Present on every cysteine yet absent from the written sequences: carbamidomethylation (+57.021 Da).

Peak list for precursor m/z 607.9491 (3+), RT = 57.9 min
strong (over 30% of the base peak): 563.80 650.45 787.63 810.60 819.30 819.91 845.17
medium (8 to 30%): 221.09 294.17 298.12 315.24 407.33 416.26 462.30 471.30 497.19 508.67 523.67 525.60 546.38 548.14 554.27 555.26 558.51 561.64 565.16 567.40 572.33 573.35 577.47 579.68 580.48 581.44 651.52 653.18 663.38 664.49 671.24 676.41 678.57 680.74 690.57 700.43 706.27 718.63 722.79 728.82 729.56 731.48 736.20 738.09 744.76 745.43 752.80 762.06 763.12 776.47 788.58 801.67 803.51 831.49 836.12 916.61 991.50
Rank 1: ALYDAELSQMQTHISD [confident]
Mods: none
Backbone bonds with an ion: 10 of 15
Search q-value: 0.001
Neutral mass: 1820.825 Da
Termini: one end was not made by the enzyme
Residues whose order the peaks leave open: A1-L2, D4-E6, S8-Q9, H13-I14
Identified fragments:
* 810.60 = y14-H2O++
* 845.17 = b15++
* 819.30 = y14++
* 572.33 = y5
* 801.67 = b14++
* 991.50 = b9
* 700.43 = y6
* 836.12 = b15-H2O++
* 776.47 = b7
* 831.49 = y7
* 663.38 = b6
* 471.30 = y4
* 676.41 = b12++
* 580.48 = y10++
* 664.49 = b6 M+1
* 738.09 = y13++
* 221.09 = y2

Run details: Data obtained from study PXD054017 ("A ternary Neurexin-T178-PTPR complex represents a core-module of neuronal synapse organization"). Species listed for the study: Mus musculus and Rattus norvegicus. Enzyme used for proteolysis: trypsin. Fragment tolerance: 0.5 m/z.